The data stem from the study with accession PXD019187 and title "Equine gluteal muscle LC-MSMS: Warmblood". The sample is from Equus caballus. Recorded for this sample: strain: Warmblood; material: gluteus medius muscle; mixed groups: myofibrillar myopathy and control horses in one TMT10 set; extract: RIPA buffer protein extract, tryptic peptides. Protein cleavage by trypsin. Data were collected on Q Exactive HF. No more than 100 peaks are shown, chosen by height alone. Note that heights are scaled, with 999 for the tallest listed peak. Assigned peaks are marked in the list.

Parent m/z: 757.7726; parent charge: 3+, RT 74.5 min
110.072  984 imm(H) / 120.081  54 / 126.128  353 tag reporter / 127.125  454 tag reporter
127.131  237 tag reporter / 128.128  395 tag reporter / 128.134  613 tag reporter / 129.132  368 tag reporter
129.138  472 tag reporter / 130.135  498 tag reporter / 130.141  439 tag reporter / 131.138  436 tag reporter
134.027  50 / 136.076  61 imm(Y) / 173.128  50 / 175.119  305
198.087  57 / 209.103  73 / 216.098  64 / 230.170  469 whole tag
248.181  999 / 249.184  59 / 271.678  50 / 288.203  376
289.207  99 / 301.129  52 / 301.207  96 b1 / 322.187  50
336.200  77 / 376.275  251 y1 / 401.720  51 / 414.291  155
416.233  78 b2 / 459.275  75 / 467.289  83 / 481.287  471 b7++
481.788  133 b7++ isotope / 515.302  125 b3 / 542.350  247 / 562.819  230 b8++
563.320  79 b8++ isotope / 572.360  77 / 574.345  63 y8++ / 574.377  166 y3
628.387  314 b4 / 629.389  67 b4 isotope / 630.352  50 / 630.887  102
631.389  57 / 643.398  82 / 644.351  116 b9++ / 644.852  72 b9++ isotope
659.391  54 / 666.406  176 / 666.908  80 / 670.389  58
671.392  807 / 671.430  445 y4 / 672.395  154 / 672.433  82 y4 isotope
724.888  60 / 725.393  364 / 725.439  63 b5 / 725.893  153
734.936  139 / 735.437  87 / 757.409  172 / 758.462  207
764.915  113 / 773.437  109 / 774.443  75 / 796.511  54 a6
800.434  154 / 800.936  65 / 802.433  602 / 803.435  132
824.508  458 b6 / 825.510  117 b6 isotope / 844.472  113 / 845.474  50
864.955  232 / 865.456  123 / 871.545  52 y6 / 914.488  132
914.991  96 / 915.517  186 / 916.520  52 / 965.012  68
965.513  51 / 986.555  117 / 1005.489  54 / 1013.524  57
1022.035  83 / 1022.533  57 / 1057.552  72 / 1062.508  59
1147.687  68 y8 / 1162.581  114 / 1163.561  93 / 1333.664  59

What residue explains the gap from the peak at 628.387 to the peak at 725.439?
Here the gap is 97.052, a match for proline (P) with its residue mass of 97.053.

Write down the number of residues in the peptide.
Number of residues: 16.

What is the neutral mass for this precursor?
A neutral mass of 2270.296 Da follows from (m/z − 1.00728) × 3.

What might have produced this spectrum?
[+229.1629]-ADVIPVHYYLISPPTK[+229.1629]
Match confidence: 99%
Alternative assignments: none close

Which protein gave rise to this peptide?
Tripeptidyl-peptidase 2 (TPP2, A0A3Q2KK21), residues 952 to 967.

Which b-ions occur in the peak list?
b1, b2, b3, b4, b5, b6, b7, b8 and b9.

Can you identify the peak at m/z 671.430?
You are looking at y4 at m/z 671.430, which corresponds to the last 4 residues (PPTK), charge 1+.